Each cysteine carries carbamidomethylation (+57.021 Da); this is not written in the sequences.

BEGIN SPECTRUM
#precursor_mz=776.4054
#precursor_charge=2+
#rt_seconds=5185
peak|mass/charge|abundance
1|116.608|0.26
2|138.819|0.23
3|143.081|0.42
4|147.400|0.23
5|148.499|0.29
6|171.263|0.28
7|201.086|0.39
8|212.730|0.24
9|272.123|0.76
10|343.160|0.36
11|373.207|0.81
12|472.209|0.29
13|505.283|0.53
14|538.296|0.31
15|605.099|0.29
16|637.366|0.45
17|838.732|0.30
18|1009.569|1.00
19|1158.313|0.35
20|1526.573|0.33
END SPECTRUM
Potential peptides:
* AAEAEAPAAQAVVPEK: 0.90
Mods: none; Elemental formula: C67H110N18O24; Mass error: +1.4 ppm; Cleavages seen: 5 of 15; From protein: ATP synthase F1 complex delta/epsilon subunit N-terminal domain-containing protein (LOC112281915, A0A2K1KQR0); Residues: 26-41; Termini: one end was not made by the enzyme
Peak annotations: y(3)+ 373.207, y(10)+ 1009.569, y(10)++ 505.283, b(2)+ 143.081, b(3)+ 272.123, b(4)+ 343.160, int(AE) 201.086, int(PAAQAV) 538.296

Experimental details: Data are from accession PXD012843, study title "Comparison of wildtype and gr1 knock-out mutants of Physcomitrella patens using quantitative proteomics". The sample derives from Physcomitrium patens. Sample conditions: material: protonema; treatment: high light; time: 1 h; mixed genotypes: wild type background (plastid roGFP2 sensor line) and gr1 knockout. The peptides come from proteins digested with trypsin. Peptides were fragmented with HCD and the spectra were recorded on Q Exactive.